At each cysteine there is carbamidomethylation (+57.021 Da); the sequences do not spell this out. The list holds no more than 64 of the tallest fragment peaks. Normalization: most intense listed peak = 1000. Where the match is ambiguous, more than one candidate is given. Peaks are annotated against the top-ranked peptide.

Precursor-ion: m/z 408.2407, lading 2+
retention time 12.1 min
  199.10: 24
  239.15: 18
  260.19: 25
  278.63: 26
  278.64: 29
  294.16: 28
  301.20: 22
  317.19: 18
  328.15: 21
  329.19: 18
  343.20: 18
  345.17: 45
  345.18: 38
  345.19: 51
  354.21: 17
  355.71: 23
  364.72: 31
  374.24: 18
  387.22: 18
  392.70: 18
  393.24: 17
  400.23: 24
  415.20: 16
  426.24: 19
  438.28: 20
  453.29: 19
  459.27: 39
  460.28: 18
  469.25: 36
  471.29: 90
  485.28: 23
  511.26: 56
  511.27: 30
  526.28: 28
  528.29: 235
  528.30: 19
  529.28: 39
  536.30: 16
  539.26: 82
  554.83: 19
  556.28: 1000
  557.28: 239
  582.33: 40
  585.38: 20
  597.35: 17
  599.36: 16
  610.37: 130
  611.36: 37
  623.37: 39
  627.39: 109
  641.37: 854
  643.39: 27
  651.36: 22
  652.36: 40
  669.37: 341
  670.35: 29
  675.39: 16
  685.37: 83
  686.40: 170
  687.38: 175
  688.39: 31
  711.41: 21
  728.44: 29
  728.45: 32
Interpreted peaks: 260.19 y2; 374.24 y3; 471.29 y4; 627.39 y5; 728.44 y6; 364.72 y6++; 345.19 b3; 556.28 b5; 278.64 b5++; 669.37 b6; 610.37 y5-NH3; 711.41 y6-NH3; 355.71 y6-H2O++; 539.26 b5-NH3; 651.36 b6-H2O; 317.19 a3; 528.29 a5; 641.37 a6; 469.25 TRPN internal
Rank 1: STRPNLK (confidence 99%)
Calculated monoisotopic mass: 814.4661 Da | Bond coverage: 6 of 6 | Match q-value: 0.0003 | From protein: pyruvate, phosphate dikinase (NEF87_001511, A0ABY6HRP1) | Residues the ladder does not order: none

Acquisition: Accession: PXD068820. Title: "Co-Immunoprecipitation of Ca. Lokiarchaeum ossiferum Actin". Species sampled: Candidatus Lokiarchaeum ossiferum. Experimental condition: material: formaldehyde-crosslinked cell lysate; treatment: IgG beads (control); extract: immunoprecipitation, on-bead digest. The digesting enzyme was trypsin. Instrument of acquisition: timsTOF HT.